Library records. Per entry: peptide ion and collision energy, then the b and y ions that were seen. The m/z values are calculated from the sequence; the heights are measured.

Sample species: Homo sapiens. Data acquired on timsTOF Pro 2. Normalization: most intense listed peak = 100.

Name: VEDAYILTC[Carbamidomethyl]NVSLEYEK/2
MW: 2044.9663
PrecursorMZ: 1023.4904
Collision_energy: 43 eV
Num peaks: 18
229.1183 89 b2
276.1554 27 y2
344.1452 38 b3
415.1823 72 b4
439.2187 54 y3
568.2613 53 y4
578.2457 46 b5
681.3454 31 y5
691.3297 100 b6
768.3774 18 y6
804.4138 10 b7
867.4458 22 y7
905.4615 32 b8
981.4888 10 y8
1141.5194 35 y9
1242.5671 10 y10
1278.6035 9 b11
1355.6511 10 y11

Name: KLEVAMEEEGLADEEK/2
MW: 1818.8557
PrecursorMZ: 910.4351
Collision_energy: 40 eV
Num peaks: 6
470.2973 100 b4
541.3344 53 b5
591.2620 23 y5
672.3749 63 b6
704.3461 91 y6
761.3676 51 y7

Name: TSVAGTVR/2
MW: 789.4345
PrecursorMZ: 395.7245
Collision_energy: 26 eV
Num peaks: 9
274.1874 12 y2
288.1554 12 b3
359.1925 18 b4
375.2350 11 y3
432.2565 26 y4
503.2936 100 y5
517.2617 16 b6
602.3621 86 y6
689.3940 23 y7

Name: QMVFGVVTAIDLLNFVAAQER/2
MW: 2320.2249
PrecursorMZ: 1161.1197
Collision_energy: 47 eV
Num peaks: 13
359.1747 35 b3
432.2201 93 y3
503.2572 32 y4
563.2646 31 b5
574.2944 32 y5
662.3331 40 b6
761.4015 78 b7
862.4492 34 b8
934.4741 15 y8
1046.5703 43 b10
1047.5582 35 y9
1161.5973 100 b11
1275.6692 38 y11

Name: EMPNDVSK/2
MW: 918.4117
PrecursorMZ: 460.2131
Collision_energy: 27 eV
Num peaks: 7
234.1448 41 y2
333.2133 51 y3
562.2831 31 y5
587.2130 100 b5
686.2814 59 b6
773.3134 14 b7
790.3763 44 y7

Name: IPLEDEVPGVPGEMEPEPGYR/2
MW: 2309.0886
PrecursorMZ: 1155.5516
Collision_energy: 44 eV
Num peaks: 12
453.2708 32 b4
492.2565 32 y4
568.2977 58 b5
621.2991 47 y5
697.3403 29 b6
718.3519 100 y6
796.4087 33 b7
847.3945 44 y7
978.4349 15 y8
1049.5514 27 b10
1261.5518 29 y11
1514.6945 17 y14

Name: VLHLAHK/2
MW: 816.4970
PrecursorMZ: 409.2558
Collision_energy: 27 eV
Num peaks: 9
284.1717 41 y2
350.2187 87 b3
355.2088 62 y3
463.3027 20 b4
468.2929 95 y4
534.3398 23 b5
605.3518 100 y5
671.3987 14 b6
718.4359 40 y6

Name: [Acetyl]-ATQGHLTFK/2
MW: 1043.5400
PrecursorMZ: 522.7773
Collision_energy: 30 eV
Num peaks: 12
294.1812 99 y2
395.2289 100 y3
400.1827 83 b4
508.3130 69 y4
537.2416 80 b5
645.3719 37 y5
650.3256 57 b6
702.3933 76 y6
751.3734 64 b7
830.4519 60 y7
898.4418 33 b8
931.4996 47 y8

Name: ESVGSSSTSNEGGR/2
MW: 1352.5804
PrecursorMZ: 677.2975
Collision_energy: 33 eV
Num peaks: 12
217.0819 100 b2
373.1718 45 b4
418.2045 61 y4
460.2038 24 b5
532.2474 38 y5
619.2794 61 y6
634.2679 46 b7
720.3271 23 y7
807.3591 38 y8
894.3912 23 y9
981.4232 24 y10
1038.4447 60 y11

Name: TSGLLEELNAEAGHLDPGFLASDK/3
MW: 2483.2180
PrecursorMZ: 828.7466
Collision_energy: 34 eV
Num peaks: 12
246.1084 28 b3
359.1925 66 b4
472.2766 78 b5
601.3192 67 b6
821.3970 47 y16(2+)
825.9021 100 b16(2+)
834.4356 48 y8
877.9390 27 y17(2+)
942.4603 42 y18(2+)
1006.9816 49 y19(2+)
1063.5237 50 y20(2+)
1199.6055 38 y11

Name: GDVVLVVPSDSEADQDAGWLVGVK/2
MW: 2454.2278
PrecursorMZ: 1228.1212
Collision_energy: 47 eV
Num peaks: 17
246.1812 13 y2
272.1241 20 b3
303.2027 23 y3
371.1925 34 b4
402.2711 14 y4
484.2766 66 b5
515.3552 15 y5
583.3450 100 b6
682.4134 85 b7
758.4559 50 y7
779.4662 11 b8
829.4930 6 y8
866.4982 19 b9
944.5200 5 y9
981.5251 6 b10
1068.5571 5 b11
1187.6055 5 y11

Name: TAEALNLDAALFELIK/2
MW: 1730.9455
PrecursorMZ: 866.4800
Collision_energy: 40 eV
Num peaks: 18
302.1347 100 b3
373.1718 40 b4
373.2809 48 y3
486.2558 11 b5
502.3235 26 y4
600.2988 30 b6
649.3920 11 y5
713.3828 76 b7
762.4760 28 y6
828.4098 36 b8
833.5131 41 y7
899.4469 13 b9
904.5502 61 y8
970.4840 11 b10
1019.5771 42 y9
1083.5681 29 b11
1132.6613 11 y10
1246.7042 35 y11

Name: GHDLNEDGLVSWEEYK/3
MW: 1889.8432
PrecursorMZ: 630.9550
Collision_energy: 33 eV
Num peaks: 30
195.0876 13 b2
310.1146 20 b3
310.1761 36 y2
377.6740 17 y5(2+)
391.1592 11 b7(2+)
419.6699 22 b8(2+)
421.1900 7 y6(2+)
423.1987 6 b4
439.2187 19 y3
470.7242 14 y7(2+)
476.2120 13 b9(2+)
525.7462 17 b10(2+)
537.2416 26 b5
568.2613 35 y4
569.2622 23 b11(2+)
662.3018 15 b12(2+)
666.2842 20 b6
734.8332 3 y12(2+)
754.3406 28 y5
781.3111 5 b7
838.3326 85 b8
841.3727 100 y6
848.8887 13 y14(2+)
917.4182 6 y15(2+)
940.4411 38 y7
951.4166 29 b9
1050.4851 16 b10
1053.5251 2 y8
1110.5466 9 y9
1225.5735 3 y10